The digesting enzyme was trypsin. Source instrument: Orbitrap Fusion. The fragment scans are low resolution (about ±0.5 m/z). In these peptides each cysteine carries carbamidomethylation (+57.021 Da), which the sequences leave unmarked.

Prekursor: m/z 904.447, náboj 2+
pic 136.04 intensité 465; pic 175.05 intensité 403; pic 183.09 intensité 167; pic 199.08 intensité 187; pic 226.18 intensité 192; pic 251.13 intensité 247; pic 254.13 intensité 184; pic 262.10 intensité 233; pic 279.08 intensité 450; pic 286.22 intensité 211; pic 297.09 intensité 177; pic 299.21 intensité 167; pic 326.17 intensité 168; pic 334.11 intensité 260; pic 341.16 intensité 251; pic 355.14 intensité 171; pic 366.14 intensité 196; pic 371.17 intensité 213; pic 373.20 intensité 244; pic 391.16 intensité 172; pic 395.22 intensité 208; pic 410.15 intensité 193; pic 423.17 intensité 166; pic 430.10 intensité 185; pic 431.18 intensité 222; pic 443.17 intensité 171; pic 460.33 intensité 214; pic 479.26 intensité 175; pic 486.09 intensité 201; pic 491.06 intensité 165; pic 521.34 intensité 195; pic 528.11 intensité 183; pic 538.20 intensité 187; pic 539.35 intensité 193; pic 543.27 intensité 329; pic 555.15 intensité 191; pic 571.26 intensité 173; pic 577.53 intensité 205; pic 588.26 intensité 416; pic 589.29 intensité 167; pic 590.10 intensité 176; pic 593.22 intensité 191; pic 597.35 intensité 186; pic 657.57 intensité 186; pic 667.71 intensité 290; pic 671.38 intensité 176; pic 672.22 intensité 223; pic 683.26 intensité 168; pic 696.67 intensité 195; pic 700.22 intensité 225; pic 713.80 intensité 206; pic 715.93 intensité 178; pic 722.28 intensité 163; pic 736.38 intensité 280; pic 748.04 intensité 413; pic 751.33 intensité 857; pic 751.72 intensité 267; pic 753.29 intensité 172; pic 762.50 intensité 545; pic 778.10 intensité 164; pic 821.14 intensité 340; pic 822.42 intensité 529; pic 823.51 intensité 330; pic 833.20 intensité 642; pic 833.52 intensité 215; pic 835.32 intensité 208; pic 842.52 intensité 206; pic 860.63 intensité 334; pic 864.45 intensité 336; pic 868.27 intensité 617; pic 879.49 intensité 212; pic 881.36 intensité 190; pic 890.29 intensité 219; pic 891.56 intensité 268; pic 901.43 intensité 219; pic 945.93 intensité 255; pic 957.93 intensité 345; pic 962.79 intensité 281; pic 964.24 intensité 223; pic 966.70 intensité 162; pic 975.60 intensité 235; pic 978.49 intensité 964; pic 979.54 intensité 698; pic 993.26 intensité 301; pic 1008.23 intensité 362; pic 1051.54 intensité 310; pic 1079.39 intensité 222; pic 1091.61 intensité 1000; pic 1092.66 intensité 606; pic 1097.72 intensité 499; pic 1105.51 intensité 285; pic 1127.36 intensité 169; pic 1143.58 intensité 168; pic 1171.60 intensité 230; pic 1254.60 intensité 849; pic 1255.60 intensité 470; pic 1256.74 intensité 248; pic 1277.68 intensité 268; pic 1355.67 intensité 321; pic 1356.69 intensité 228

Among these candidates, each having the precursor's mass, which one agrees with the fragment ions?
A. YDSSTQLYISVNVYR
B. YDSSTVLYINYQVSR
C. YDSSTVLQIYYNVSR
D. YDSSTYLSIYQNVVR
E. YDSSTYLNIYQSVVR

The answer is E. Matching the b and y ions to the spectrum gives 8 for A, 10 for B, 9 for C, 12 for D and 14 for E.

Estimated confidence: very strong
What each peak is: 175.05 = y1, 251.13 = a2, 279.08 = b2, 366.14 = b3, 373.20 = y3, 443.17 = y4-NH3, 460.33 = y4, 571.26 = y5-NH3, 588.26 = y5, 589.29 = y5 isotope, 751.33 = y6, 864.45 = y7, 978.49 = y8, 979.54 = y8 isotope, 1091.61 = y9, 1092.66 = y9 isotope, 1254.60 = y10, 1255.60 = y10 isotope, 1355.67 = y11, 1356.69 = y11 isotope